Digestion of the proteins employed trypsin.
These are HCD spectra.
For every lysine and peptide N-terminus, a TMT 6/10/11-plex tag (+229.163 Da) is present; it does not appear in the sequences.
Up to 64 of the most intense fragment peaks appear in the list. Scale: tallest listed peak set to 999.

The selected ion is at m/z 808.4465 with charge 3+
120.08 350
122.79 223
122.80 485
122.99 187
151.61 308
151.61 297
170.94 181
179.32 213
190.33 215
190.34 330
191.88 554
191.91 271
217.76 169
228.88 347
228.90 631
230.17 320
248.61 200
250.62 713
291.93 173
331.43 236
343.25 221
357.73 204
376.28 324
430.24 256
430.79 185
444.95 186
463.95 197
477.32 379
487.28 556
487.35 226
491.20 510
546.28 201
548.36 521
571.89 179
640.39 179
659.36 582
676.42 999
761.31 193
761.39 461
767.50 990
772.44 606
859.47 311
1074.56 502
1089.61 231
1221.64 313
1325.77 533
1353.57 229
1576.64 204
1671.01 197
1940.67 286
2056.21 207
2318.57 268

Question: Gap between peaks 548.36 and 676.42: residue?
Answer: They sit 128.06 apart, and that matches glutamine (Q) (residue mass 128.06).

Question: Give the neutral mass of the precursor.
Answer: M = (m/z − 1.00728) × 3 = 2422.318 Da.

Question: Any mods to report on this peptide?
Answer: No modifications to list.

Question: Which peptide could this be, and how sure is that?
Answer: {"DSNLLSSQFIDANIQATK": 0.99}

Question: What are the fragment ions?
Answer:
F immonium 120.08
whole tag 230.17
y1 376.28
y2 477.32
b3 546.28
y3 548.36
b4 659.36
y4 676.42
b5 772.44
b6 859.47
b8 1074.56
y8 1089.61
b9 1221.64

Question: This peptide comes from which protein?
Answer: Cyclic-di-AMP receptor (BWR10_10800, A0A0D6U5V5), residues 12 to 29.

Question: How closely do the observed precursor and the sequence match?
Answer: Compared with the calculated m/z (808.4443), the error amounts to +2.8 ppm.

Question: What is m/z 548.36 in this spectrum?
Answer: The peak at m/z 548.36 is the ion y3, which here means the last 3 residues (ATK), charge 1+.